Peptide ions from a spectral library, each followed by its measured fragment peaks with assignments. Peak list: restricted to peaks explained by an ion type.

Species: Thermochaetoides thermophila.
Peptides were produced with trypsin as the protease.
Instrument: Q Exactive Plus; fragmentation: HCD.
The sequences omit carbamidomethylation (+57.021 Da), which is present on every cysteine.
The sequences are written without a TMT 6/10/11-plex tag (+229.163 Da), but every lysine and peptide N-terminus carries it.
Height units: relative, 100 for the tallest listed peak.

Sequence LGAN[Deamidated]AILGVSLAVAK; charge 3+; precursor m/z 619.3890
[143.117, 4] (int(LG-CO)), [171.112, 5] (int(LG)), [173.128, 5] (int(SL-CO)), [185.128, 3] (int(AI)), [187.107, 4] (int(VS))
[201.123, 7] (int(SL)), [226.118, 13] (int(GVS-H2O)), [230.170, 13] (cleaved tag), [244.129, 6] (int(GVS)), [272.160, 5] (int(SLA))
[284.196, 2] (int(ILG)), [343.254, 2] (b1), [357.213, 3] (int(LGVS)), [376.275, 50] (y1), [447.312, 92] (y2)
[546.380, 79] (y3), [586.338, 22] (b4), [617.417, 76] (y4), [657.376, 41] (b5), [730.500, 14] (y5)
[742.464, 6] (a6), [752.450, 3] (b6-H2O), [770.460, 100] (b6), [817.533, 26] (y6), [883.544, 39] (b7)
[940.565, 75] (b8), [973.620, 6] (y8), [1039.634, 14] (b9), [1108.654, 38] (b10-H2O), [1126.666, 14] (b10)
[1310.788, 3] (b12)
Probability: 0.95

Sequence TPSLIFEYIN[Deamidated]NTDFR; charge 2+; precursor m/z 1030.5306
[120.080, 18] (imm(F)), [136.075, 21] (imm(Y)), [175.118, 18] (y1), [230.169, 100] (cleaved tag), [293.113, 7] (int(EY))
[298.175, 7] (int(PSL)), [303.222, 30] (a1), [305.160, 7] (y2-NH3), [322.186, 83] (y2), [331.216, 56] (b1)
[515.302, 10] (b3), [628.387, 18] (b4), [652.303, 39] (y5), [741.469, 21] (b5), [880.416, 7] (y7)
[888.533, 10] (b6), [1017.583, 18] (b7), [1021.516, 10] (precursor-H2O²⁺), [1043.473, 14] (y8), [1172.518, 8] (y9)
[1180.641, 12] (b8), [1319.586, 24] (y10), [1408.753, 13] (b10), [1432.682, 13] (y11), [1729.837, 26] (y14)
Probability: 0.99